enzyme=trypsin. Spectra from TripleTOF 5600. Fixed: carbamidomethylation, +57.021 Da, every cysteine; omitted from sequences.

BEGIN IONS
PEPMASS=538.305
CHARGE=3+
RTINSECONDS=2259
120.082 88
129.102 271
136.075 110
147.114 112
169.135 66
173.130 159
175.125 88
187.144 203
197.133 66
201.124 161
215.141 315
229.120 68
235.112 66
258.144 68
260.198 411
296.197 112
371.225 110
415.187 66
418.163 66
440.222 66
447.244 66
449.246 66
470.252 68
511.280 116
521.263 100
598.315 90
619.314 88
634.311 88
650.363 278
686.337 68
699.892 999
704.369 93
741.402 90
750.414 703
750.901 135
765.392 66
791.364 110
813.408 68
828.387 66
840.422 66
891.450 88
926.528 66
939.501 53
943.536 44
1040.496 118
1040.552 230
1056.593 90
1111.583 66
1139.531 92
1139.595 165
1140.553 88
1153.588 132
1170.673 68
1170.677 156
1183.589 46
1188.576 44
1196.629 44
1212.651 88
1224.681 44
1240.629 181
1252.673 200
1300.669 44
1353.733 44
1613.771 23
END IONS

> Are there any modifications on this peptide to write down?
No.

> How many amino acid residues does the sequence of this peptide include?
Length: 14 residues.

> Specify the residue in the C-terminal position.
Lysine [K].

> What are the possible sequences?
- ITVENLNRVNAELK [very strong, 99%]

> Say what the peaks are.
129.102 = y1-H2O | 147.114 = y1 | 173.130 = internal-TV-CO | 187.144 = a2 | 197.133 = b2-H2O | 201.124 = internal-TV | 215.141 = b2 | 229.120 = internal-VE | 260.198 = y2 | 296.197 = b3-H2O | 371.225 = y3-H2O | 650.363 = y11 2+ | 699.892 = y12 2+ | 741.402 = y13-H2O 2+ | 750.414 = y13 2+ | 926.528 = y8-NH3 | 943.536 = y8 | 1170.673 = y10 | 1224.681 = b11 | 1353.733 = b12